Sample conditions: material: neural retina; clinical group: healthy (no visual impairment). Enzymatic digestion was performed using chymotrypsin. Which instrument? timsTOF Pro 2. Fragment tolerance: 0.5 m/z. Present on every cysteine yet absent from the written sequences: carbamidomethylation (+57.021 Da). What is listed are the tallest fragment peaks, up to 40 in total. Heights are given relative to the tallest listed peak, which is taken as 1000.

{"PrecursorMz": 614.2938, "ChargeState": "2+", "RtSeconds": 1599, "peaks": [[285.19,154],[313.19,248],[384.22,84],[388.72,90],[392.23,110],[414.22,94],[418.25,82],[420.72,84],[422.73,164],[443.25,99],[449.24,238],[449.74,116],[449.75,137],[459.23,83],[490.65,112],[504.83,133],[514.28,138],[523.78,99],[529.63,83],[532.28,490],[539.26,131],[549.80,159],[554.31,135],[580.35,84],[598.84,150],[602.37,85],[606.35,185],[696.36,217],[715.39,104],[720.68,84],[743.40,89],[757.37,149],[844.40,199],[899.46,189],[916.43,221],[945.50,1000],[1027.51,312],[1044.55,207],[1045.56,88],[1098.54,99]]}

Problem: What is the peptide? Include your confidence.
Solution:
1. TGKMNPQSAFF	0.99

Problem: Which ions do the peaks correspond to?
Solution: 313.19 = y(2) | 384.22 = y(3) | 418.25 = b(4) | 422.73 = b(8)++ | 514.28 = b(5)-H2O | 532.28 = b(5) | 696.36 = y(6) | 757.37 = b(7) | 844.40 = b(8) | 1044.55 = b(10)-H2O | 1045.56 = b(10)-H2O iso1

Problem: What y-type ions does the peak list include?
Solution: y2, y3 and y6.

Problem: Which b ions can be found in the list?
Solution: b4, b5, b7 and b8.